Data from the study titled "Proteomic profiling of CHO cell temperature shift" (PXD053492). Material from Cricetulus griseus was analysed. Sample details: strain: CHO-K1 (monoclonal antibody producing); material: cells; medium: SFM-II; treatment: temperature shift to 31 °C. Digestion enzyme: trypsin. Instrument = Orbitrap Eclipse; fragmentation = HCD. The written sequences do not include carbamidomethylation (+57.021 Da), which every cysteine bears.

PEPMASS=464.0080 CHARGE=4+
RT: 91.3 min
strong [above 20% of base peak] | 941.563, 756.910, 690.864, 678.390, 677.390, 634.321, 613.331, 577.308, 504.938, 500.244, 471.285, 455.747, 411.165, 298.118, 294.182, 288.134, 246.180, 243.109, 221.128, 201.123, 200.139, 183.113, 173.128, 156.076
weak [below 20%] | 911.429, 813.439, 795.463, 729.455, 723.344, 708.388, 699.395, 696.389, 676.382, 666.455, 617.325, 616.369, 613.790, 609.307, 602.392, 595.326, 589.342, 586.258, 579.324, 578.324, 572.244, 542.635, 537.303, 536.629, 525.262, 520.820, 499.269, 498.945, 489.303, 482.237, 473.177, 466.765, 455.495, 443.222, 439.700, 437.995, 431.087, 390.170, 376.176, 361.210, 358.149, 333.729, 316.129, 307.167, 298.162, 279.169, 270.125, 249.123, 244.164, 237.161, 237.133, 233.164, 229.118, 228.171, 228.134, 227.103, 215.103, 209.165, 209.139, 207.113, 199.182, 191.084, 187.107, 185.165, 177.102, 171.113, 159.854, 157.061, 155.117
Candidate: NLLDGYHVPELIKDVK, probability 0.99
Mods: none
Elemental formula: C85H137N21O25
Theoretical neutral mass: 1852.0094 Da
Precursor error: -3.5 ppm
Intensity explained: 30%
Bonds covered: 10 of 15
From protein: Leucine-rich PPR motif-containing protein, mitochondrial (Lrpprc, G3GV47)
Residues: 627-642
Protein's organism: Cricetulus griseus
Precursor neutral mass: 1852.003 Da
Stretches of unproven order: N1-L2, G5-Y6, P9-L11, V15-K16
Matched peaks: [(246.18, "y2"), (361.21, "y3"), (489.30, "y4"), (602.39, "y5"), (941.56, "y8"), (471.29, "y8^2"), (520.82, "y9^2"), (589.34, "y10^2"), (699.40, "y12^2"), (756.91, "y13^2"), (504.94, "y13^3"), (813.44, "y14^2"), (542.64, "y14^3"), (228.13, "b2"), (536.63, "b14^3"), (228.17, "y2-H2O"), (617.33, "b11-H2O^2"), (200.14, "a2"), (358.15, "internal GYH"), (473.18, "internal DGYH"), (696.39, "internal PELIKD")]